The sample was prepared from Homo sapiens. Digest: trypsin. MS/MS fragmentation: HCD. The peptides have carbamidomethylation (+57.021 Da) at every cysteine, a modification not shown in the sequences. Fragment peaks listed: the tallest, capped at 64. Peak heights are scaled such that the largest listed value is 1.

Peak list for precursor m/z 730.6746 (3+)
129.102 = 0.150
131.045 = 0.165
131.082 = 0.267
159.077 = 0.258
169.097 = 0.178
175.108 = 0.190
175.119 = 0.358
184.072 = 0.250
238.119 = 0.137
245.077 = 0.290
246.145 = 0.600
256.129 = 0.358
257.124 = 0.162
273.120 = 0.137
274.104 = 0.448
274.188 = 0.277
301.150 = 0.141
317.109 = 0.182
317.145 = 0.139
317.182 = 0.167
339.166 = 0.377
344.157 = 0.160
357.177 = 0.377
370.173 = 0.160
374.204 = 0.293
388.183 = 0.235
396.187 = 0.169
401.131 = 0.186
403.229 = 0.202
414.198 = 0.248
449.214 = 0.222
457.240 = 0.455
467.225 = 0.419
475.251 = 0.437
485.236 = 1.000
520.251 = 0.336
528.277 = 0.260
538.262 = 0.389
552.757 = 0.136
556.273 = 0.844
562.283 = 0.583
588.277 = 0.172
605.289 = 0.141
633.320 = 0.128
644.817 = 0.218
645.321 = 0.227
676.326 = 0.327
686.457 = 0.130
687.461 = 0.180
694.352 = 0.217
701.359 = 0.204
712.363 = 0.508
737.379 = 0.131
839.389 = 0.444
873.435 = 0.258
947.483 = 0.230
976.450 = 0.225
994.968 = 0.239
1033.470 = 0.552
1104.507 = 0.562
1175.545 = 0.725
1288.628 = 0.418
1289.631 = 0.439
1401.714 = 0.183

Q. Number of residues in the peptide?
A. Peptide length = 21 residues.

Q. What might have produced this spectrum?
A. [Carbamyl]-SADESGQALLAAGHYASDEVR
Estimated probability: 99%

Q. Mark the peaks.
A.
| m/z | ion |
|---|---|
| 1175.545 | y11 |
| 1104.507 | y10 |
| 1033.470 | y9 |
| 274.104 | ESG internal |
| 839.389 | y7 |
| 1289.631 | y12 13C |
| 1288.628 | y12 |
| 175.119 | y1 |
| 676.326 | y6 |
| 274.188 | y2 |
| 184.072 | b2-H2O |
| 994.968 | y19^2+ |
| 645.321 | y12^2+ 13C |
| 976.450 | y8 |
| 644.817 | y12^2+ |
| 701.359 | y13^2+ |
| 403.229 | y3 |
| 1401.714 | y13 |
| 317.109 | b3 |
| 588.277 | y11^2+ |
| 131.045 | b1 |
| 257.124 | GQA internal |
| 344.157 | SGQA internal |
| 605.289 | y5 |
| 273.120 | SGQ internal |
| 552.757 | y10^2+ |

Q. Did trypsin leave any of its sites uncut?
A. Zero.

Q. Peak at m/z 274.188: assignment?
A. The peak at m/z 274.188 belongs to y2, i.e. the last 2 residues (VR), charge 1+.

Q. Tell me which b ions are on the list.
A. b1 and b3.